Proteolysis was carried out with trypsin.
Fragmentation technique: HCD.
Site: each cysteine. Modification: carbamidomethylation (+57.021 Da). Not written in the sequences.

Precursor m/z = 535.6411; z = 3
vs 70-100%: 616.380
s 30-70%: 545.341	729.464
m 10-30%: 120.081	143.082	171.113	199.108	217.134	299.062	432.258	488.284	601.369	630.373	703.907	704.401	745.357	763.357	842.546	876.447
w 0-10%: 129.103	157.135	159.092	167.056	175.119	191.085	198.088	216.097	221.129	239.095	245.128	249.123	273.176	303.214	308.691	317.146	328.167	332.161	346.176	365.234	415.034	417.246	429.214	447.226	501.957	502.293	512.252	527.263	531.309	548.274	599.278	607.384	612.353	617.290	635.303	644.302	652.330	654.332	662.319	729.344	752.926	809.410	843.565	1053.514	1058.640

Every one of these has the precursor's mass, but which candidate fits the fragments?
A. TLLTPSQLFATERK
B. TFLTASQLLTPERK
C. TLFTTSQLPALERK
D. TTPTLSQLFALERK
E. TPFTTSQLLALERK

E, peptide TPFTTSQLLALERK. The number of matched b and y ions is 2 for A, 3 for B, 6 for C, 6 for D and 18 for E.

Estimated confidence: 0.98
Peak annotations: imm F 120.081 | y1-H2O 129.103 | a2 171.113 | int(SQ-H2O) 198.088 | b2 199.108 | int(SQ) 216.097 | int(PF-CO) 217.134 | int(FT-CO) 221.129 | int(PF) 245.128 | int(FT) 249.123 | y4++ 273.176 | y2 303.214 | y5++ 308.691 | int(TSQ) 317.146 | b3-H2O 328.167 | b3 346.176 | y6++ 365.234 | b4-H2O 429.214 | y3 432.258 | b4 447.226 | y13+++ 501.957 | y13+++ iso1 502.293 | y4 545.341 | b5 548.274 | y5 616.380 | b6-H2O 617.290 | y11++ 630.373 | b6 635.303 | int(PFTTSQ) 662.319 | y12++ 703.907 | y6 729.464 | b7-H2O 745.357 | b7 763.357 | y7 842.546 | b8 876.447